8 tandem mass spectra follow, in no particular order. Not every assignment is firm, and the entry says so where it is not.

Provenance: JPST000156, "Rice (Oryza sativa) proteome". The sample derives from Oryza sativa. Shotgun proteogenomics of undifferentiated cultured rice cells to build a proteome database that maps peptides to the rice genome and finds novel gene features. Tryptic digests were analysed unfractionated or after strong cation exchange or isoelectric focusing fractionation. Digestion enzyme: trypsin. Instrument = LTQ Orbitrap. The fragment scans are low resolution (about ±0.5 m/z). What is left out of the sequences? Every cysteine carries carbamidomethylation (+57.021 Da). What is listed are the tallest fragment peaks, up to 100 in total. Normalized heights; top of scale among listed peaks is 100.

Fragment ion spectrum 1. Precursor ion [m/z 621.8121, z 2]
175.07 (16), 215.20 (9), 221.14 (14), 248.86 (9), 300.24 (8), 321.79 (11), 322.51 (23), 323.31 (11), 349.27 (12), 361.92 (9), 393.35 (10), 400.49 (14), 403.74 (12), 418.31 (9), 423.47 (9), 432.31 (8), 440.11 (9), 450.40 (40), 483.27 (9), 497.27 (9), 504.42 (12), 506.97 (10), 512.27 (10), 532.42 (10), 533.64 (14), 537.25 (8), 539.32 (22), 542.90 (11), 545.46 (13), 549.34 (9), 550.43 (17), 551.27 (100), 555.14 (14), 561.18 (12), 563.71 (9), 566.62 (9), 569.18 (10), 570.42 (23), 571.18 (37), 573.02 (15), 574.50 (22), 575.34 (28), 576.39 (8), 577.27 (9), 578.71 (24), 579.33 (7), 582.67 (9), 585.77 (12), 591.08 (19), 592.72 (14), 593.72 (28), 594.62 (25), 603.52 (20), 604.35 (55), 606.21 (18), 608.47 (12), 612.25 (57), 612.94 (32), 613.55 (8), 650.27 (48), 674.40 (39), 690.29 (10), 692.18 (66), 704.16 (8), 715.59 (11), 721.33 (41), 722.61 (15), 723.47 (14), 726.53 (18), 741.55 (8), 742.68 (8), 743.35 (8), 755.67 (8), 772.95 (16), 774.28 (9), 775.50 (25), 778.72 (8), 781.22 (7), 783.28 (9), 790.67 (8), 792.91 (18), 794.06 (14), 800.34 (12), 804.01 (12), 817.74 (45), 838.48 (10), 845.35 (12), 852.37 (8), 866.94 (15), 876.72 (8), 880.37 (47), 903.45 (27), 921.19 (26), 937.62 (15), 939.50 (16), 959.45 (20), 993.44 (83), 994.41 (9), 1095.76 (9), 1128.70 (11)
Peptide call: GTFDTAVTQFR 95%
Neutral mass: 1241.610 Da
Annotated peaks:
mz,ion
175.07,y_1
450.40,y_3
542.90,y_9++
551.27,y_4
612.94,parent-H2O++
650.27,y_5
692.18,b_7
721.33,y_6
903.45,b_9-H2O
937.62,y_8

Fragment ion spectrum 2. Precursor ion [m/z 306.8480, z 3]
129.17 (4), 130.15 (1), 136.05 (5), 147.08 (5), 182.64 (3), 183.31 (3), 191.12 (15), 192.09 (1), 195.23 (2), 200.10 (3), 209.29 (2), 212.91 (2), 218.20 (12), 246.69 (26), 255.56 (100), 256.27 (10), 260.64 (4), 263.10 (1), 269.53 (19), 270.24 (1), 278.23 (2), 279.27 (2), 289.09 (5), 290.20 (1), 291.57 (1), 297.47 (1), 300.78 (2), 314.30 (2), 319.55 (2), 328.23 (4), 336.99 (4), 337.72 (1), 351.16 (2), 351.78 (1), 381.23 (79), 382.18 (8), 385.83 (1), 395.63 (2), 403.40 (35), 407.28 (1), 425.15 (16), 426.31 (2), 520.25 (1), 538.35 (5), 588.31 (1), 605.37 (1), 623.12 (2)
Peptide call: RPRQYAK 85%; else something unlisted 15%
Neutral mass: 917.522 Da
Annotated peaks:
mz,ion
136.05,immonium Y
147.08,y_1
191.12,y_3++
200.10,y_2-H2O
218.20,y_2
255.56,y_4++
260.64,b_4-H2O++
269.53,b_4++
381.23,y_3
382.18,y_3 isotope
538.35,b_4

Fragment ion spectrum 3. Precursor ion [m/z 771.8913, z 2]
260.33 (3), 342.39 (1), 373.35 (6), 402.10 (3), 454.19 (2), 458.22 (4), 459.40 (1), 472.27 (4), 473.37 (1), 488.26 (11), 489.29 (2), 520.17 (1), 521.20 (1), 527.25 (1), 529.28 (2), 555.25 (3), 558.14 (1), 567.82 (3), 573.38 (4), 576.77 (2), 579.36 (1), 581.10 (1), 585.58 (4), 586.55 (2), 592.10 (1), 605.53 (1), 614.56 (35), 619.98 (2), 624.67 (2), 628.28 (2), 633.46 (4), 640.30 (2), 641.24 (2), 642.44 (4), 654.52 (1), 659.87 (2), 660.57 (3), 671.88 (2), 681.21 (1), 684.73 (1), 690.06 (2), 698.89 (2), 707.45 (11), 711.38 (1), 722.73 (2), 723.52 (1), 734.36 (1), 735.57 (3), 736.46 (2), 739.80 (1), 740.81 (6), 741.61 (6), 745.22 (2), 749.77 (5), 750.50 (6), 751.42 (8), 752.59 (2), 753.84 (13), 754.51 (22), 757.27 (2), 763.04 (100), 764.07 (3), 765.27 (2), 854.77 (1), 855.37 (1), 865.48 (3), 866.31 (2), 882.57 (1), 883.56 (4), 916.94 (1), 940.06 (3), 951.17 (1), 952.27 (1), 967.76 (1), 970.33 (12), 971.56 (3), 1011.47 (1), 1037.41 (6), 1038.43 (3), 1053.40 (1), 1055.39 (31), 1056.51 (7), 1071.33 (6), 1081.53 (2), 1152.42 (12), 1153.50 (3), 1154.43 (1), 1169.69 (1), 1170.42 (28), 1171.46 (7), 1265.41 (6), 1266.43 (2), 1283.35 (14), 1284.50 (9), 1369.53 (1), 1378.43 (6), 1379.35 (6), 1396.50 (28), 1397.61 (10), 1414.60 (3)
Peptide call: EADRTPVNGDDLLK 99%
Neutral mass: 1541.768 Da
Annotated peaks:
mz,ion
373.35,y_3
472.27,b_4
473.37,b_4 isotope
488.26,y_4
489.29,y_4 isotope
555.25,b_5-H2O
573.38,b_5
614.56,y_11++
707.45,y_13++
751.42,b_7-H2O
752.59,b_7-H2O isotope
757.27,y_7-NH3
763.04,parent-H2O++
865.48,b_8-H2O
970.33,y_9
1037.41,b_10-H2O
1055.39,b_10
1056.51,b_10 isotope
1152.42,b_11-H2O
1170.42,b_11
1171.46,b_11 isotope
1265.41,b_12-H2O
1283.35,b_12
1284.50,b_12 isotope
1396.50,b_13
1397.61,b_13 isotope

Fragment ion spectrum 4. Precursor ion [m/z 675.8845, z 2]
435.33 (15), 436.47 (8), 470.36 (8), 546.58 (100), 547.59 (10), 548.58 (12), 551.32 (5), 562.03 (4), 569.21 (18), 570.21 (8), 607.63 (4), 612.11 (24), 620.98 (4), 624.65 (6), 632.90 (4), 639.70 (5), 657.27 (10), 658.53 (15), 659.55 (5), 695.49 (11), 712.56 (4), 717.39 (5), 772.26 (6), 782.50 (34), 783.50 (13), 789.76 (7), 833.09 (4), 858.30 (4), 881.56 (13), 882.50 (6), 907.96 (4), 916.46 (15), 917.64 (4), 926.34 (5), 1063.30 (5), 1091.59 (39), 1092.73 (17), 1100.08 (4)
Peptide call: GAMPLVSFLFLR 98%
Neutral mass: 1349.754 Da
Annotated peaks:
mz,ion
435.33,y_3
470.36,b_5
546.58,y_9++
548.58,y_4
551.32,b_6-H2O
569.21,b_6
570.21,b_6 isotope
612.11,y_10++
695.49,y_5
782.50,y_6
783.50,y_6 isotope
881.56,y_7
882.50,y_7 isotope
916.46,b_9
917.64,b_9 isotope
1091.59,y_9
1092.73,y_9 isotope

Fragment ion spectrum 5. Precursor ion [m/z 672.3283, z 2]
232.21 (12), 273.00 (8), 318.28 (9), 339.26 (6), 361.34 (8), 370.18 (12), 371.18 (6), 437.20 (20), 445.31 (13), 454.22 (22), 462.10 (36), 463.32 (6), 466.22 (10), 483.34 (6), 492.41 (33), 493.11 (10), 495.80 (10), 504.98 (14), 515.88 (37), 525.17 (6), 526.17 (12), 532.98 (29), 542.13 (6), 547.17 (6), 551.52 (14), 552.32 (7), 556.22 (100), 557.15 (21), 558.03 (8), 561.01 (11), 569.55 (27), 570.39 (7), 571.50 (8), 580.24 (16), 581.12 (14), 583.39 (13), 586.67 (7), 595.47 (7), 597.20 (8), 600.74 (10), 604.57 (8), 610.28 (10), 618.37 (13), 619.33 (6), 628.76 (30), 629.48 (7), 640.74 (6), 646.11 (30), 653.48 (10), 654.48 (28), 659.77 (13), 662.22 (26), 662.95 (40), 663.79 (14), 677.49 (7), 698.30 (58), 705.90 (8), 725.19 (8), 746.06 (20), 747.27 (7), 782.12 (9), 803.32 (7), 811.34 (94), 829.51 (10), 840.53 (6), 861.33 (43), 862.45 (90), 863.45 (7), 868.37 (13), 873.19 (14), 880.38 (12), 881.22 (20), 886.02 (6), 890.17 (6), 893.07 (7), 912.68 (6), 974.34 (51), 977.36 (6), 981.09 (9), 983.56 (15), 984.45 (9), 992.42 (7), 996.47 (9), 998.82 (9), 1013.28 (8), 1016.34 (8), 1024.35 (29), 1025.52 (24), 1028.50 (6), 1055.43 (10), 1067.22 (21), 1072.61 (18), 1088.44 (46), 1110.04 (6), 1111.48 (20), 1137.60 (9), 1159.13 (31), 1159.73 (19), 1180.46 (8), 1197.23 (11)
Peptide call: ALANYIDESGYK 99%
Neutral mass: 1342.642 Da
Annotated peaks:
mz,ion
370.18,b_4
437.20,y_4-NH3
454.22,y_4
580.24,y_10++
583.39,y_5
646.11,b_6
662.95,parent-H2O++
698.30,y_6
811.34,y_7
890.17,b_8
974.34,y_8
977.36,b_9
1016.34,b_10-H2O
1088.44,y_9
1159.13,y_10
1180.46,b_11-NH3

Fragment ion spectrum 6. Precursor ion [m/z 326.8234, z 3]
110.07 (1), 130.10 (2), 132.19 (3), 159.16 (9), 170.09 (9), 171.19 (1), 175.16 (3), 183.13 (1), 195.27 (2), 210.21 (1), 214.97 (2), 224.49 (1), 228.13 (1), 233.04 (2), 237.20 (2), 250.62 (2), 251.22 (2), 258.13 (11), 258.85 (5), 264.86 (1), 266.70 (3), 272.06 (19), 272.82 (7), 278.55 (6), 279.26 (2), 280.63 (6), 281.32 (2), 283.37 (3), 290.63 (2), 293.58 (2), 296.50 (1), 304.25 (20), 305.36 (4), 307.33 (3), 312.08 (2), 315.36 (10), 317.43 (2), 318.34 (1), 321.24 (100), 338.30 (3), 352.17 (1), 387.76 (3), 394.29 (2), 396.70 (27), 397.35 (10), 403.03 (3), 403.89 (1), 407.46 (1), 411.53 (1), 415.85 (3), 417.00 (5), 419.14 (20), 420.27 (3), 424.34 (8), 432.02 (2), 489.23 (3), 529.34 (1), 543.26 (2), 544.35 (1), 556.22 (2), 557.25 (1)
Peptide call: WHVHDER 75%; else something unlisted 25%
Neutral mass: 977.448 Da
Annotated peaks:
mz,ion
159.16,immonium W
175.16,y_1
280.63,b_4++
304.25,y_2
321.24,parent-H2O+++
338.30,b_5++
396.70,y_6++
419.14,y_3
420.27,y_3 isotope
556.22,y_4

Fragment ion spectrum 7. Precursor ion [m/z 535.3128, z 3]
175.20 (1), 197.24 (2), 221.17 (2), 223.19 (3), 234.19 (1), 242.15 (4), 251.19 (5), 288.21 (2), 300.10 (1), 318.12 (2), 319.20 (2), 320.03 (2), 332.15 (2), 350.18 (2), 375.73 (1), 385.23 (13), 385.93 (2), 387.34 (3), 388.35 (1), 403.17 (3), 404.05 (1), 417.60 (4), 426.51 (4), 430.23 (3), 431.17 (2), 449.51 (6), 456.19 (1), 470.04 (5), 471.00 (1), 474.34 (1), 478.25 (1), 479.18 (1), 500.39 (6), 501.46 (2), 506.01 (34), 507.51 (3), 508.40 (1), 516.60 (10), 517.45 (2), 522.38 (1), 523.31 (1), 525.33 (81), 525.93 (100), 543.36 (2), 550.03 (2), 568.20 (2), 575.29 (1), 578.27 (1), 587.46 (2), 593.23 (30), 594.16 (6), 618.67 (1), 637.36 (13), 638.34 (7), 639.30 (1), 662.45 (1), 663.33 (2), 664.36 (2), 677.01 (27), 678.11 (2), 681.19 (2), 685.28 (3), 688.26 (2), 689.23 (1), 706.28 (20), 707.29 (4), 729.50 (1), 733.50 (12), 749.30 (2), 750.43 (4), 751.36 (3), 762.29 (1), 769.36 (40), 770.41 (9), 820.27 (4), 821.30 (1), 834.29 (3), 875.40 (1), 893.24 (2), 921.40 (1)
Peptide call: none found
Neutral mass: 1602.917 Da

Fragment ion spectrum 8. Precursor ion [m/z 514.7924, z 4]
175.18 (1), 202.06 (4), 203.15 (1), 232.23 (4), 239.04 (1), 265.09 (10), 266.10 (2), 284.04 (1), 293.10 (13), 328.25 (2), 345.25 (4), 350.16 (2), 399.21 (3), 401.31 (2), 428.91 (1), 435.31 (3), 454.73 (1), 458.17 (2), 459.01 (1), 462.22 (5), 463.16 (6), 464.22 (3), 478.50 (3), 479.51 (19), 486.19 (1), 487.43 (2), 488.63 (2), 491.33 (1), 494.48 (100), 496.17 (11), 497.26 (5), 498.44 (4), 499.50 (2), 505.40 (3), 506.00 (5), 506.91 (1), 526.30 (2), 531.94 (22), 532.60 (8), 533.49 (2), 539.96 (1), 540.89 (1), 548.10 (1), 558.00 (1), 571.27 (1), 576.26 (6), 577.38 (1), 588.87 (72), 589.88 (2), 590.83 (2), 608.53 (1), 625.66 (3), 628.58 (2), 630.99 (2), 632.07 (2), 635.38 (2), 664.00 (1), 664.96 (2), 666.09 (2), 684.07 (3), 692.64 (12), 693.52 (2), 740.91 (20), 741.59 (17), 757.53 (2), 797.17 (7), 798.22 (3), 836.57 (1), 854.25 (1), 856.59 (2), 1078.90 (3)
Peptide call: YEGLLPPAHPSLLTAHLAR 95%
Neutral mass: 2055.140 Da
Annotated peaks:
mz,ion
265.09,a_2
293.10,b_2
463.16,b_4
494.48,y_14+++
496.17,y_4
497.26,y_4 isotope
531.94,y_15+++
576.26,b_5
577.38,b_5 isotope
588.87,y_17+++
692.64,y_13++
740.91,y_14++